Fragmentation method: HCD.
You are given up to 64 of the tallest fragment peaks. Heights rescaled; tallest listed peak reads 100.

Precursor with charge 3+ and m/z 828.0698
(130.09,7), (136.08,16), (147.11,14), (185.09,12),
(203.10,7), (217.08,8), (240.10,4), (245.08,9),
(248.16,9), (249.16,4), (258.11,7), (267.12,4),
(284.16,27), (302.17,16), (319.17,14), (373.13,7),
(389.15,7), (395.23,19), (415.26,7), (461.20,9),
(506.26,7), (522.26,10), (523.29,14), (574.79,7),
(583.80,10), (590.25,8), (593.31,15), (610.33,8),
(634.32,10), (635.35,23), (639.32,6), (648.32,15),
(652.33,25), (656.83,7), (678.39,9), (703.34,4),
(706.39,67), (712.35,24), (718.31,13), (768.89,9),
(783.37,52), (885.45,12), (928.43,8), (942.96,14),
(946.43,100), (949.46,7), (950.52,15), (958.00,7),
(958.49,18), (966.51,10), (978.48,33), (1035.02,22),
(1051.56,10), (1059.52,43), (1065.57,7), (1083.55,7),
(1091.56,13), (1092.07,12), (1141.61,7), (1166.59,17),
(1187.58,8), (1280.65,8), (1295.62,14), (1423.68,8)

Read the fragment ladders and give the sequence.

Given a precursor m/z of 828.0698 and a charge of 3+, the neutral mass equals 2481.188 Da.

y-ion series, C-terminus onward, starting at 19.018 (water plus a proton):
y1 147.11: +128.09 = K
y2 248.16: +101.05 = T
y3 395.23: +147.07 = F
y4 523.29: +128.06 = Q
y5 652.33: +129.04 = E
y6 783.37: +131.04 = M
y7 946.43: +163.06 = Y
y8 1059.52: +113.09 = L/I
y9 1187.58: +128.06 = Q
Difference between MH+ and the last y ion: 1294.61 = a gap, not read here

b ions read from the N-terminal end; the starting point is a proton (1.007):
b? 522.26: +521.25 = a gap, not read here
b? 635.35: +113.09 = L/I
b? 706.39: +71.04 = A
b? 950.52: +244.13 = a mass that would fit F + P, or L/I + M
b? 1051.56: +101.04 = T
b? 1166.59: +115.03 = D
b? 1295.62: +129.03 = E
b? 1423.68: +128.06 = Q

What the steps support is <521.25>LA<244.13>TDEQLYMEQFTK; they leave the rest open. Leu and Ile weigh the same, so both are written L.

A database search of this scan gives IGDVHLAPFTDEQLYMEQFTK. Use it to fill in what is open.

- IGDVH: calculated 521.260, observed 521.25
- PF: calculated 244.121, observed 244.13
Calculated mass 2481.189 Da; observed 2481.188 Da.

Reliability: 0.99
Assignments: y1-NH3 130.09, Y immonium 136.08, y1 147.11, int(TD) 217.08, int(EQ-H2O) 240.10, int(DE) 245.08, y2 248.16, int(EQ) 258.11, int(DEQ) 373.13, int(MEQ) 389.15, y3 395.23, int(PFTD) 461.20, y4-NH3 506.26, b5 522.26, y4 523.29, b11-H2O^2 574.79, b11^2 583.80, int(PFTDE) 590.25, y5-H2O 634.32, b6 635.35, b12^2 648.32, y5 652.33, a7 678.39, b13-H2O^2 703.34, b7 706.39, b13^2 712.35, int(PFTDEQ) 718.31, b14^2 768.89, y6 783.37, y7-H2O 928.43, y7 946.43, b9 950.52, b10 1051.56, y8 1059.52, b11 1166.59, y9 1187.58, b12 1295.62, b13 1423.68